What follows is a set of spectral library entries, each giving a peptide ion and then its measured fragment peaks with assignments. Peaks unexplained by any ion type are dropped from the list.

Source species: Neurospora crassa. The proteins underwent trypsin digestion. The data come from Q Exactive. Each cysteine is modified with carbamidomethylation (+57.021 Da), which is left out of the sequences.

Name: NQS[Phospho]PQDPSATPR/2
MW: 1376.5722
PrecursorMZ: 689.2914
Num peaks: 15
112.09 89 Imm-R-NH3
175.12 275 y1
226.08 240 b2-NH3
243.11 130 b2
255.15 134 y2-NH3
272.17 245 y2
312.13 223 b3-H3PO4
356.20 69 y3-NH3
373.22 84 y3
484.74 75 y9++
519.26 81 y10-H3PO4++
610.33 70 y6-H2O
628.34 999 y6
743.37 146 y7
968.48 207 y9
Confidence: high, 99%

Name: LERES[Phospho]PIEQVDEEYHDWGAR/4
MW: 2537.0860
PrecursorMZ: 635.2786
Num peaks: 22
101.07 341 Imm-Q
102.06 664 Imm-E
110.07 708 Imm-H
136.08 347 Imm-Y
158.09 162 y1-NH3
175.12 671 y1
215.14 293 a2
243.13 179 b2
303.18 318 y3
347.68 610 b6-H3PO4++
371.17 272 y6++
374.12 217 internal-DEE
452.71 159 y7++
489.26 999 y4
597.30 700 b5-H3PO4
604.29 574 y5
639.26 360 y10++
694.36 226 b6-H3PO4
741.34 545 y6
807.44 189 b7-H3PO4
904.41 384 y7
1034.45 152 b8
Confidence: high, 99%